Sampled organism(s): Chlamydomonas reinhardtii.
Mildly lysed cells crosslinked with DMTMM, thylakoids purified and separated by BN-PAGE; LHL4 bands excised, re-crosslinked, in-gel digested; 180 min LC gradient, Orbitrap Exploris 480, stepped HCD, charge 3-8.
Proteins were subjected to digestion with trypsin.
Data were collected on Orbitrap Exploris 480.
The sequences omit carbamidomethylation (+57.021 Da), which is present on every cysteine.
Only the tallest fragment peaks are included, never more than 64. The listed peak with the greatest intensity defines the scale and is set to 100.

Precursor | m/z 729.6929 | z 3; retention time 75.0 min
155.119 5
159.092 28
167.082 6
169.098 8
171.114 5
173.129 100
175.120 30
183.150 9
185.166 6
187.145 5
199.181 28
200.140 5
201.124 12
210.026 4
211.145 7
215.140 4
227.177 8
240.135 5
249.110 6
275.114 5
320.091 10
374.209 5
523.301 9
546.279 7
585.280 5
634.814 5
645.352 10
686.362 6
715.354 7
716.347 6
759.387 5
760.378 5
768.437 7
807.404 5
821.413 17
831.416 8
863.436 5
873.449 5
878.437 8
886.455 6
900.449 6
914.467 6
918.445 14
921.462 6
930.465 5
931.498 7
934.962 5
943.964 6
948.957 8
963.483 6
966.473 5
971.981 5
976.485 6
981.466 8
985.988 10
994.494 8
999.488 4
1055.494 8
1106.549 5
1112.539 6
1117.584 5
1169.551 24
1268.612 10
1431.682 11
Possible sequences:
- LIGDM(ox)PIYVGGHSADVWANR - confident
Modifications: oxidation on M5; Molecular formula: C97H147N27O29S; Share of listed intensity explained: 41%; Order taken from the database: G3-I7, W17-N19
What each peak is: 175.120 y1 | 199.181 a2 | 159.092 imm(W) | 1169.551 y11 | 821.413 b16^2+ | 918.445 y8 | 1431.682 y13 | 645.352 y5 | 1268.612 y12 | 320.091 int GDM(ox) | 1055.494 y9 | 831.416 y7 | 227.177 b2 | 546.279 y4 | 900.449 y8-18 | 716.347 y13^2+ | 1112.539 y10 | 760.378 y6 | 585.280 y11^2+ | 374.209 int PIY | 634.814 y12^2+